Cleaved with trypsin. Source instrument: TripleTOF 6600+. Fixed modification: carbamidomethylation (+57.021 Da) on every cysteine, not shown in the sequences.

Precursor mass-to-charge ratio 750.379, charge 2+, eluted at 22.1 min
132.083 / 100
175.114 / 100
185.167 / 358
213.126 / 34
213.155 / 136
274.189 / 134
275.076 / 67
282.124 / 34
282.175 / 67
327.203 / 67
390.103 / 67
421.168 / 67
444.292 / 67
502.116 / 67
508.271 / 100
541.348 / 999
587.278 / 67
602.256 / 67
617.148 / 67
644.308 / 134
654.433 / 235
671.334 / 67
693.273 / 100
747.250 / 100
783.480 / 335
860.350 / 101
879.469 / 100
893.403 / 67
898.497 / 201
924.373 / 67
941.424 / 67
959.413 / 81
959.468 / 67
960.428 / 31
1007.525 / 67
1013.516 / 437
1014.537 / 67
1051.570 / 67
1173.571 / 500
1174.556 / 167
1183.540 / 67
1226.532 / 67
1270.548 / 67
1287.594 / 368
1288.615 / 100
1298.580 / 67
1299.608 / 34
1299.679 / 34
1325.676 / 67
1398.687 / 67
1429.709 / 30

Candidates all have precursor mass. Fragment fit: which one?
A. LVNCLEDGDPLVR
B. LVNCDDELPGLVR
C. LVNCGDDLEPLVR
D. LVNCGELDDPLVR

Option B. Matched b and y ions per candidate: 7 for A, 14 for B, 7 for C and 7 for D.

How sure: 0.99
Explained peaks: {"a2": 185.167, "y2": 274.189, "b3": 327.203, "y4": 444.292, "y5": 541.348, "y10^2": 587.278, "b5": 602.256, "y11^2": 644.308, "y6": 654.433, "y7": 783.480, "y8": 898.497, "b8": 959.413, "y9": 1013.516, "y10": 1173.571, "y11-NH3": 1270.548, "y11": 1287.594}